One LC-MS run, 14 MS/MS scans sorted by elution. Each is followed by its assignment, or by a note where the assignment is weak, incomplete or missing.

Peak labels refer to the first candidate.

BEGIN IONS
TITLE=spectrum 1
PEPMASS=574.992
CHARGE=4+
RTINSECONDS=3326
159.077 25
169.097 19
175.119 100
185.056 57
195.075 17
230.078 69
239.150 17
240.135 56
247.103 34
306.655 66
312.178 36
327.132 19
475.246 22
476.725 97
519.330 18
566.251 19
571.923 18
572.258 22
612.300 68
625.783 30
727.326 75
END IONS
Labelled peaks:
- y1, 175.119
- y7^2, 476.725
- y5, 727.326
- b2, 230.078
- y4, 612.300
- y4^2, 306.655
- y2, 312.178
- y11-H3PO4^2, 625.783
- internal SA, 159.077
- y3, 475.246
- internal PND, 327.132
- b5-NH3, 566.251
Sequences that fit:
- DNQKPNDHSAAS(ph)PQDHYHR (0.75)
- DNQKPNDHS(ph)AASPQDHYHR (0.10)
Positional isomers that this scan does not fully resolve.
Protein's organism: Caenorhabditis elegans
Neutral mass: 2295.939 Da

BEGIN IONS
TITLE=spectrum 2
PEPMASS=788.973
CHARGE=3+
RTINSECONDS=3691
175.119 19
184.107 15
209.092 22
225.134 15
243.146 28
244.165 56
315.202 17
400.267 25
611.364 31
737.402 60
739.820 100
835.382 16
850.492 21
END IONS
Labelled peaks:
- y7-H3PO4, 737.402
- y5, 611.364
- b2, 243.146
- y3, 400.267
- y8-H3PO4, 850.492
- y1, 175.119
- y7, 835.382
- b2-H2O, 225.134
Sequences that fit:
- NKS(ph)ENEEDDM(ox)ELGS(ph)PNPKR (0.90)
Mods: phosphorylation on S3, oxidation on M10 and phosphorylation on S14
Calculated mass: 2363.8978 Da
Protein's organism: Caenorhabditis elegans
Neutral mass: 2363.897 Da

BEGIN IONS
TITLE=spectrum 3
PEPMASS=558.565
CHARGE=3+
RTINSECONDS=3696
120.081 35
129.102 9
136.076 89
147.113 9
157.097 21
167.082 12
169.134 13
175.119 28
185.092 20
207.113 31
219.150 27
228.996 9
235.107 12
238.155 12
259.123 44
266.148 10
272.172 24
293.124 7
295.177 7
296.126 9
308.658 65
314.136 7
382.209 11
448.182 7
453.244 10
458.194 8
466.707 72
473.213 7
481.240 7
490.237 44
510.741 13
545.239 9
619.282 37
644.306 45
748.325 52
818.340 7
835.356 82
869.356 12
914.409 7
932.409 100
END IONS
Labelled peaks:
- y8, 932.409
- imm. Y, 136.076
- y7, 835.356
- y8^2, 466.707
- y6, 748.325
- b7-H3PO4, 644.306
- y4, 490.237
- y5, 619.282
- a2, 207.113
- y1, 175.119
- internal PS-CO, 157.097
- internal PS, 185.092
- b2, 235.107
- internal PS-H2O, 167.082
- internal PSE-H2O, 296.126
- b6-H3PO4, 545.239
- y8-NH3^2, 458.194
- b5-H3PO4, 448.182
- y4-NH3, 473.213
- y8-H2O, 914.409
- internal PSE, 314.136
Sequences that fit:
- YASGS(ph)PVPSEENSNR (0.85)
- YAS(ph)GSPVPSEENSNR (0.15)
Positional isomers that this scan does not fully resolve.
Mods: phosphorylation on S5
Calculated mass: 1672.6730 Da
Protein's organism: Caenorhabditis elegans
Neutral mass: 1672.673 Da

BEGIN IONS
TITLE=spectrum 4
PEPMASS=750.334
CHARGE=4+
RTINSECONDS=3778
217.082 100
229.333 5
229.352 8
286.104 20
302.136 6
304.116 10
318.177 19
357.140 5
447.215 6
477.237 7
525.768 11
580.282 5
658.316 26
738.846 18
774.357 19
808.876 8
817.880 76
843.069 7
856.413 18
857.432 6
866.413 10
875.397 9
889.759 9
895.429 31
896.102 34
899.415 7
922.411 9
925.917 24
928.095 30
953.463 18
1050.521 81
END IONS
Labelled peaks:
- b2, 217.082
- y10, 1050.521
- y25^3, 928.095
- y6, 658.316
- b17-H3PO4^2, 925.917
- b3-H2O, 286.104
- y3, 318.177
- y9, 953.463
- y14-NH3^2, 738.846
- y8, 856.413
- y10^2, 525.768
- b3, 304.116
- y23^3, 875.397
- y9^2, 477.237
- y4, 447.215
- b4-H2O, 357.140
Sequences that fit:
- SESATT(ph)DRPDVEHRGETPPPTPNEGNK (0.30)
- SES(ph)ATTDRPDVEHRGETPPPTPNEGNK (0.25)
- SESAT(ph)TDRPDVEHRGETPPPTPNEGNK (0.15)
- SESATTDRPDVEHRGET(ph)PPPTPNEGNK (0.15)
Positional isomers that this scan does not fully resolve.
Protein's organism: Caenorhabditis elegans
Neutral mass: 2997.307 Da

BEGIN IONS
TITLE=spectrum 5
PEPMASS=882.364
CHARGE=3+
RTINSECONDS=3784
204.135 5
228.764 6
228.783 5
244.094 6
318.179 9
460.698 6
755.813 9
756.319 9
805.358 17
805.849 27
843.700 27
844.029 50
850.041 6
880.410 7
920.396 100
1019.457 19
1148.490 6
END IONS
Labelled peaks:
- y9, 920.396
- y10, 1019.457
- y3, 318.179
- y17-H3PO4^2, 880.410
- y11, 1148.490
- y9^2, 460.698
- b2, 244.094
- y2, 204.135
Sequences that fit:
- QDGKDEDGEIS(ph)DKEVPESSSDNGK (0.90)
Mods: phosphorylation on S11
Calculated mass: 2644.0661 Da
Protein's organism: Caenorhabditis elegans
Neutral mass: 2644.070 Da

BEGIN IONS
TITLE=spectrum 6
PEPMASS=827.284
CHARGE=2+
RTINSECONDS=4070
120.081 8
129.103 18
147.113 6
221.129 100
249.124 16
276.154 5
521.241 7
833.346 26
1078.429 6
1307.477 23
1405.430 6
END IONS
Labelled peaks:
- a2, 221.129
- y8-H3PO4, 833.346
- y12-H3PO4, 1307.477
- y1-H2O, 129.103
- b2, 249.124
- imm. F, 120.081
- y4, 521.241
- y12, 1405.430
- y1, 147.113
- y2, 276.154
Sequences that fit:
- TFDDDEGS(ph)GENMEK (0.90)
Mods: phosphorylation on S8
Calculated mass: 1652.5549 Da
Protein's organism: Caenorhabditis elegans
Neutral mass: 1652.553 Da

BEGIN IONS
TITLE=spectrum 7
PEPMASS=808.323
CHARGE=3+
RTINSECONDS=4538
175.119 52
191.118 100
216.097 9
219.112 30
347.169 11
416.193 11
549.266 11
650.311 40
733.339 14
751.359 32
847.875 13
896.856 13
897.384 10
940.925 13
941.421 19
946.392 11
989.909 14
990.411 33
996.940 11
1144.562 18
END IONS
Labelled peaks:
- a2, 191.118
- y1, 175.119
- y6, 650.311
- y7, 751.359
- b2, 219.112
- y11-H3PO4, 1144.562
- y18-H3PO4^2, 989.909
- y16-H3PO4^2, 896.856
- y5, 549.266
- b3, 347.169
- b4-H2O, 416.193
- b9-H3PO4, 946.392
- internal QS, 216.097
Sequences that fit:
- AFQSVNDDS(ph)HPNS(ph)LTTSTADR (0.80)
- AFQS(ph)VNDDSHPNS(ph)LTTSTADR (0.05)
Positional isomers that this scan does not fully resolve.
Protein's organism: Caenorhabditis elegans
Neutral mass: 2421.947 Da

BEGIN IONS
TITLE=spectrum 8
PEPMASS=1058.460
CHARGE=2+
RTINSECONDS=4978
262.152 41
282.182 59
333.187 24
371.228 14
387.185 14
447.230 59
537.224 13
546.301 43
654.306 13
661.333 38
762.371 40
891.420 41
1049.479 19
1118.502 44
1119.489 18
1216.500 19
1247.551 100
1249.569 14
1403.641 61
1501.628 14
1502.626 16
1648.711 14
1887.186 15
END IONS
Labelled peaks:
- y12-H3PO4, 1247.551
- y14-H3PO4, 1403.641
- b3-H2O, 282.182
- y4, 447.230
- y11-H3PO4, 1118.502
- y5, 546.301
- y2, 262.152
- y8, 891.420
- y7, 762.371
- y6, 661.333
- y3, 333.187
- y10, 1049.479
- y11, 1216.500
- y14 isotope, 1502.626
- b4, 371.228
- internal SLAD, 387.185
- y14, 1501.628
- b7-H2O, 654.306
Sequences that fit:
- VSLADEGVES(ph)GTETDVNASR (0.98)
Mods: phosphorylation on S10
Calculated mass: 2114.9005 Da
Protein's organism: Caenorhabditis elegans
Neutral mass: 2114.905 Da

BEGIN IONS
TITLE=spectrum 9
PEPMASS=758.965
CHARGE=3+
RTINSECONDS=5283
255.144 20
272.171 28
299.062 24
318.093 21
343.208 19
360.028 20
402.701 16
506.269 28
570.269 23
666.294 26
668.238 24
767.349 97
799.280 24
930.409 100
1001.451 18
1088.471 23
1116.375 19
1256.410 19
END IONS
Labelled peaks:
- y7, 930.409
- y6, 767.349
- y4, 506.269
- y2, 272.171
- y5, 666.294
- b7, 799.280
- b6, 668.238
- y9, 1088.471
- b6-H3PO4, 570.269
- internal SDD, 318.093
- y2-NH3, 255.144
- b12-H2O, 1256.410
- y3, 343.208
- b10, 1116.375
- y8, 1001.451
Sequences that fit:
- RGTS(ph)ADMSDDASAYTC(cam)YAPR (0.60)
- RGT(ph)SADMSDDASAYTC(cam)YAPR (0.35)
Positional isomers that this scan does not fully resolve.
Protein's organism: Caenorhabditis elegans
Neutral mass: 2273.873 Da

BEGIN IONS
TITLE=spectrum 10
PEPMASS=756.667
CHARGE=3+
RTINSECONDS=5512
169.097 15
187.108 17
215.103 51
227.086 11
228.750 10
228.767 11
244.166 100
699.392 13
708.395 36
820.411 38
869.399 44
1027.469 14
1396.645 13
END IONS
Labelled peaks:
- y2, 244.166
- b2, 215.103
- y14^2, 869.399
- y14-H3PO4^2, 820.411
- a2, 187.108
- y17^2, 1027.469
- y6-H3PO4, 699.392
Sequences that fit:
- VDSNDPNDSLREELC(cam)VT(ph)PK (0.55)
Neutral mass: 2266.979 Da

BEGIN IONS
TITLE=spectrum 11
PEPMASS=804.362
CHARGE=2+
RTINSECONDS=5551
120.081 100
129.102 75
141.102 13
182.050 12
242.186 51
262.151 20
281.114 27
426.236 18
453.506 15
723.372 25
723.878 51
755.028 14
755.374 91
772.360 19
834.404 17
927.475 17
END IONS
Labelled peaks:
- prec-H3PO4^2, 755.374
- b2, 242.186
- y2, 262.151
- prec-CH4SO^2, 772.360
- b4-H3PO4, 426.236
Sequences that fit:
- KLS(ph)DSVM(ox)SIASMSR (0.20)
- KLSDSVM(ox)S(ph)IASMSR (0.15)
- KLSDS(ph)VM(ox)SIASMSR (0.10)
- KLSDSVM(ox)SIAS(ph)MSR (0.10)
Positional isomers that this scan does not fully resolve.
Neutral mass: 1606.709 Da

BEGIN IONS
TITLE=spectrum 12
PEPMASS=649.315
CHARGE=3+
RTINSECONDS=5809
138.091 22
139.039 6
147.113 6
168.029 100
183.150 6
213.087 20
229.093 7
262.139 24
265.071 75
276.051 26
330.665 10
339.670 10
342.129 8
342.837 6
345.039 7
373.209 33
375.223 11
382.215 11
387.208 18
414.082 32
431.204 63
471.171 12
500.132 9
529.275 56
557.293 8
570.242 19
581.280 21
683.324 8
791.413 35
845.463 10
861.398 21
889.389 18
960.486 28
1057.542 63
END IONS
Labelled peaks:
- y9, 1057.542
- y9^2, 529.275
- b9-H3PO4, 791.413
- y8, 960.486
- y2, 262.139
- a9, 861.398
- b7-H3PO4, 581.280
- internal PDEEV, 570.242
- b9, 889.389
- internal PDEE, 471.171
- y3, 375.223
- b8-H3PO4^2, 339.670
- y7, 845.463
- internal PDE, 342.129
- internal PDEEVL, 683.324
- y1, 147.113
Sequences that fit:
- GPGGRSS(ph)PLPDEEVLLDK (0.70)
- GPGGRS(ph)SPLPDEEVLLDK (0.20)
Positional isomers that this scan does not fully resolve.
Protein's organism: Caenorhabditis elegans
Neutral mass: 1944.923 Da

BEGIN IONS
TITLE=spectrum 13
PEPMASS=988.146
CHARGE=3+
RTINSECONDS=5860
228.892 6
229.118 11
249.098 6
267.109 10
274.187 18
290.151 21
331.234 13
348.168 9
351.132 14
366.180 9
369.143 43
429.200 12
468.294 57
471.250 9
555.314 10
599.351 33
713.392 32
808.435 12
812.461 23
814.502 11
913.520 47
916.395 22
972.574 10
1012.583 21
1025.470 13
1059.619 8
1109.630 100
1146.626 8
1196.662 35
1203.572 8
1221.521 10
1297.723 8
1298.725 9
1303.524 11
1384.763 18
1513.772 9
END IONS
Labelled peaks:
- y10, 1109.630
- y8, 913.520
- y11, 1196.662
- y5, 599.351
- y6, 713.392
- y7, 812.461
- y9, 1012.583
- y2, 274.187
- y13, 1384.763
- b18^2, 1025.470
- internal DLEA, 429.200
- b11-H2O, 1303.524
- b2, 229.118
- y10^2, 555.314
- y12 isotope, 1298.725
- y14, 1513.772
- b4, 471.250
- y12, 1297.723
Sequences that fit:
- IDLEAYHNS(ph)PTKESTSPVTVNPVEVR (0.80)
- IDLEAY(ph)HNSPTKESTSPVTVNPVEVR (0.10)
- IDLEAYHNSPT(ph)KESTSPVTVNPVEVR (0.10)
Positional isomers that this scan does not fully resolve.
Protein's organism: Caenorhabditis elegans
Neutral mass: 2961.416 Da

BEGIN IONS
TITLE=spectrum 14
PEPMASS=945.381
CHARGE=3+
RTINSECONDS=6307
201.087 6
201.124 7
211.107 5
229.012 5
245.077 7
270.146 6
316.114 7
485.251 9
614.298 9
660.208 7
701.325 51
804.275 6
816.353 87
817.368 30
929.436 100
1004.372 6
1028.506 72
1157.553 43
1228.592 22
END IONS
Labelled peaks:
- y7, 929.436
- y6, 816.353
- y8, 1028.506
- y5, 701.325
- y9, 1157.553
- y10, 1228.592
- y4, 614.298
- y3, 485.251
- internal DE, 245.077
- b2, 201.124
- internal DAE, 316.114
- internal AE, 201.087
- b9, 1004.372
- b3-H3PO4, 270.146
Sequences that fit:
- ISS(ph)PAHSDEEDENDAEVIDSEFYR (0.70)
- ISSPAHS(ph)DEEDENDAEVIDSEFYR (0.15)
Positional isomers that this scan does not fully resolve.
Protein's organism: Caenorhabditis elegans
Neutral mass: 2833.121 Da

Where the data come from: Sample: Caenorhabditis elegans. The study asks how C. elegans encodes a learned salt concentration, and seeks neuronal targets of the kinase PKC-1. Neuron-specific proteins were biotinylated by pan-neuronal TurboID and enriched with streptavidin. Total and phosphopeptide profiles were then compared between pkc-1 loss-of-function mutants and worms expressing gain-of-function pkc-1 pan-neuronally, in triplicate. Protein digestion was performed with trypsin. The instrument in this experiment was Q Exactive HF; ions were fragmented by HCD.